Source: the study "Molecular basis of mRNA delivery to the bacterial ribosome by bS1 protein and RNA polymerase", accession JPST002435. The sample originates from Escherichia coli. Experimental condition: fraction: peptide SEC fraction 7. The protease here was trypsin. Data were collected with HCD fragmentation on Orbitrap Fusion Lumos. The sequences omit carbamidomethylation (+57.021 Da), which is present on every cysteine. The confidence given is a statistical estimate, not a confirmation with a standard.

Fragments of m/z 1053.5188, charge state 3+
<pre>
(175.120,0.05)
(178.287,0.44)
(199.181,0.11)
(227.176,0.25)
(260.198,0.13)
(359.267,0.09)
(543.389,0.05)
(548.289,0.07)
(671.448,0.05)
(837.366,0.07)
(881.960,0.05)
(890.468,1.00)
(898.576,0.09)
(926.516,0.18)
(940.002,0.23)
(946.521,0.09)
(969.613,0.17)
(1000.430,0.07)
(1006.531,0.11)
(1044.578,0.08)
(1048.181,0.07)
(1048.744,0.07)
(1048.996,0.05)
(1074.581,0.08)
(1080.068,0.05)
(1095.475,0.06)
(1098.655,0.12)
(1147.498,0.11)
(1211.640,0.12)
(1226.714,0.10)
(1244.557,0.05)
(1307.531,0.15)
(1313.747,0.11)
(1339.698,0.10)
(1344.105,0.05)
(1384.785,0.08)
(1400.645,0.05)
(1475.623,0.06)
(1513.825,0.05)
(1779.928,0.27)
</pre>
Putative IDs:
1) YLSDETQYFCPAGLEASQEANLQALVLK: 0.99
PTMs: only the fixed ones | Chemical formula: C140H216N34O47S | Monoisotopic mass: 3157.5278 Da | Mass error: +2.1 ppm | Backbone bonds with an ion: 16 of 27 | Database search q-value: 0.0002
Ions assigned:
<pre>
(175.120,0.05) "?"
(178.287,0.44) "?"
(199.181,0.11) "?"
(227.176,0.25) "?"
(260.198,0.13) "y2"
(359.267,0.09) "y3"
(543.389,0.05) "y5"
(548.289,0.07) "?"
(671.448,0.05) "y6"
(837.366,0.07) "b7"
(881.960,0.05) "?"
(890.468,1.00) "?"
(898.576,0.09) "y8"
(926.516,0.18) "y18++"
(940.002,0.23) "?"
(946.521,0.09) "?"
(969.613,0.17) "y9"
(1000.430,0.07) "b8"
(1006.531,0.11) "y19++"
(1044.578,0.08) "?"
(1048.181,0.07) "?"
(1048.744,0.07) "?"
(1048.996,0.05) "?"
(1074.581,0.08) "?"
(1080.068,0.05) "y20++"
(1095.475,0.06) "?"
(1098.655,0.12) "y10"
(1147.498,0.11) "b9"
(1211.640,0.12) "?"
(1226.714,0.10) "y11"
(1244.557,0.05) "?"
(1307.531,0.15) "b10"
(1313.747,0.11) "y12"
(1339.698,0.10) "?"
(1344.105,0.05) "?"
(1384.785,0.08) "y13"
(1400.645,0.05) "?"
(1475.623,0.06) "b12"
(1513.825,0.05) "y14"
(1779.928,0.27) "?"
</pre>